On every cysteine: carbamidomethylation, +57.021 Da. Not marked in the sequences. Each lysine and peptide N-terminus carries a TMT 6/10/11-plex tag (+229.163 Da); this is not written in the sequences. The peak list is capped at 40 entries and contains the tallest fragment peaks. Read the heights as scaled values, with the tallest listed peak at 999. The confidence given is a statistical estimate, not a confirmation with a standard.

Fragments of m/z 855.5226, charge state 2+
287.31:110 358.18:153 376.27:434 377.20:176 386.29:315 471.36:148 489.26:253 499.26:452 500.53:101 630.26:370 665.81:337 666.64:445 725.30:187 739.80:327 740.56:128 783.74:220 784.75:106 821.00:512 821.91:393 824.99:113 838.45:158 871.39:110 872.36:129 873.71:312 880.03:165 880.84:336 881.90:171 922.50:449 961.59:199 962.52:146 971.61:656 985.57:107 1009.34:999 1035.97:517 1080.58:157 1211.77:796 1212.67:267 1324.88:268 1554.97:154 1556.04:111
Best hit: GVLPEILEGLLTAR
ID confidence: good, 90%
Modifications: only the fixed ones
Matched intensity: 31%
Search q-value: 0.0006
Measured neutral mass: 1709.031 Da
Assigned peaks:
287.31 110 b1
358.18 153 a2
376.27 434 n/a
377.20 176 n/a
386.29 315 b2
471.36 148 a3
489.26 253 n/a
499.26 452 b3
500.53 101 n/a
630.26 370 y6
665.81 337 n/a
666.64 445 n/a
725.30 187 b5
739.80 327 n/a
740.56 128 n/a
783.74 220 n/a
784.75 106 n/a
821.00 512 n/a
821.91 393 n/a
824.99 113 n/a
838.45 158 b6
871.39 110 n/a
872.36 129 y8
873.71 312 n/a
880.03 165 n/a
880.84 336 n/a
881.90 171 n/a
922.50 449 n/a
961.59 199 n/a
962.52 146 n/a
971.61 656 n/a
985.57 107 y9
1009.34 999 n/a
1035.97 517 n/a
1080.58 157 b8
1211.77 796 y11
1212.67 267 y11 13C
1324.88 268 y12
1554.97 154 n/a
1556.04 111 n/a

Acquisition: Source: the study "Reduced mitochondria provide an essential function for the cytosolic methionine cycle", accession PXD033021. The origin of the sample is Paratrimastix pyriformis. The sample: material: cells; tmt channels: differential centrifugation subcellular fractions (LOPIT). Digestion enzyme: trypsin. Acquired on Orbitrap Fusion with CID. MS2 resolution: low (0.5 m/z tolerance).